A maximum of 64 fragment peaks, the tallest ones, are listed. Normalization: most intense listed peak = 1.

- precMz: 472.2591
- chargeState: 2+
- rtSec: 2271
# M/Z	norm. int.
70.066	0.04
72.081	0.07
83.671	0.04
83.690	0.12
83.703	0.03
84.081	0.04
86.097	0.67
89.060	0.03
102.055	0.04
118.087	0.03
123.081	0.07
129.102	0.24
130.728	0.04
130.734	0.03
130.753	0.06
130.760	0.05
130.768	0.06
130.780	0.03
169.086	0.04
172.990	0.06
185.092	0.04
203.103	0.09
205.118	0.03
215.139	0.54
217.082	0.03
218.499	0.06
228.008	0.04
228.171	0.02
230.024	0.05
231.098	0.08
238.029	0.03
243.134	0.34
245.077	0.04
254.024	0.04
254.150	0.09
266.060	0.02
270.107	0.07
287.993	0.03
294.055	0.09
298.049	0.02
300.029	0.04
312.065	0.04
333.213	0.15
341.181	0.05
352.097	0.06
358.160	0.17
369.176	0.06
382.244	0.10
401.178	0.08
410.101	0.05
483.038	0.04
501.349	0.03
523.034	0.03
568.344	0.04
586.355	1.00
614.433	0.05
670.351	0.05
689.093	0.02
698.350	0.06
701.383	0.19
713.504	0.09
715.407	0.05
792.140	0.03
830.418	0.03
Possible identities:
- LEDPGVKSV (0.99)
Modified residues: none
Molecular formula: C41H70N10O15
Theoretical neutral mass: 942.5022 Da
Share of listed intensity explained: 63%
From protein: Transaldolase (TALDO1, P37837)
Location: 209-217
Neutral mass: 942.504 Da
Order not shown by the fragments: P4-V6
Interpreted peaks: 118.087 [y1]; 205.118 [y2]; 333.213 [y3]; 586.355 [y6]; 701.383 [y7]; 830.418 [y8]; 243.134 [b2]; 358.160 [b3]; 568.344 [y6-H2O]; 215.139 [a2]; 217.082 [ED-CO internal]; 228.171 [VK internal]; 245.077 [ED internal]; 254.150 [PGV internal]; 270.107 [DPG internal]; 369.176 [DPGV internal]; 382.244 [PGVK internal]; 70.066 [imm(P)]; 72.081 [imm(V)]; 84.081 [imm(K-NH3)]; 86.097 [imm(L/I)]; 102.055 [imm(E)]

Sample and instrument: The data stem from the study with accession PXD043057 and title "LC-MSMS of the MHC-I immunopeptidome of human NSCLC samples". The sample originates from Homo sapiens. Frozen tumor tissue homogenized in CHAPS lysis buffer; MHC I complexes immunoprecipitated with W6/32 antibody beads, acid-eluted, peptides desalted on C18 stage tips; label-free nanoLC-MS/MS (C18, positive mode) on Q Exactive HF or Orbitrap Exploris 480. Sample conditions: material: lung tumor tissue; clinical group: non-small cell lung carcinoma; extract: MHC class I immunoprecipitation (W6/32), eluted peptides. A protease was not used on the sample before the peptides were measured.